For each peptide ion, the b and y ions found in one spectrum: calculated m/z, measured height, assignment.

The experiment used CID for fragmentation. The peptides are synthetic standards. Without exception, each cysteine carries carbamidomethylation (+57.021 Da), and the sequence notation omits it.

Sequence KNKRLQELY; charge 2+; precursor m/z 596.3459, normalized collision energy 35
182.081 30 y1
243.145 20 b2
295.165 30 y2
320.716 20 b5(2+)
371.240 20 b3
384.746 30 b6(2+)
424.208 20 y3
449.267 120 b7(2+)
475.277 30 y7(2+)
505.809 999 b8(2+)
527.341 40 b4
532.298 250 y8(2+)
552.266 20 y4
640.425 30 b5
768.484 90 b6
821.452 40 y6
897.526 50 b7
949.547 50 y7
1010.611 20 b8
1063.589 80 y8

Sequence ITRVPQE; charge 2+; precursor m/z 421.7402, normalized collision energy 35
148.060 208 y1
215.139 143 b2
276.119 26 y2
284.184 52 b5(2+)
348.214 999 b6(2+)
371.240 104 b3
373.172 532 y3
470.309 610 b4
472.240 78 y4
567.361 65 b5
628.341 324 y5
695.420 584 b6
729.389 195 y6

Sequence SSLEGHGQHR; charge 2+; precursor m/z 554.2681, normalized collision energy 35
175.119 207 y1
288.155 69 b3
312.178 207 y2
317.662 103 y5(2+)
334.654 103 b7(2+)
346.173 172 y6(2+)
410.694 276 y7(2+)
417.198 103 b4
440.236 207 y3
467.236 620 y8(2+)
474.219 103 b5
497.258 999 y4
510.752 310 y9(2+)
611.278 310 b6
634.317 379 y5
668.300 103 b7
691.338 999 y6
796.358 241 b8
820.381 344 y7
933.465 379 y8

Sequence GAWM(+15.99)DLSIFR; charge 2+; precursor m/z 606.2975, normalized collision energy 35
175.119 10 y1
315.145 50 b3
322.187 280 y2
435.271 150 y3
449.229 20 y7(2+)
462.181 100 b4
522.303 340 y4
542.268 999 y8(2+)
577.208 80 b5
635.388 90 y5
690.292 190 b6
750.414 260 y6
777.324 80 b7
890.408 90 b8
897.450 210 y7
1037.476 60 b9
1083.529 20 y8

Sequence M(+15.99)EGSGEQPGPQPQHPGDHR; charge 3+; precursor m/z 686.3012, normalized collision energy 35
277.085 60 b2
312.178 350 y2
334.107 30 b3
359.673 20 y6(2+)
421.139 30 b4
472.228 170 y8(2+)
478.160 20 b5
581.279 110 y5
584.784 80 y10(2+)
607.203 50 b6
613.295 60 y11(2+)
661.821 999 y12(2+)
718.338 110 y6
725.850 30 y13(2+)
735.261 150 b7
738.812 70 b14(2+)
790.372 40 y14(2+)
818.882 220 y15(2+)
832.314 20 b8
862.398 150 y16(2+)
873.363 290 b17(2+)
889.336 20 b9
890.909 579 y17(2+)
941.892 40 b18(2+)
943.449 50 y8
955.430 50 y18(2+)
1114.447 70 b11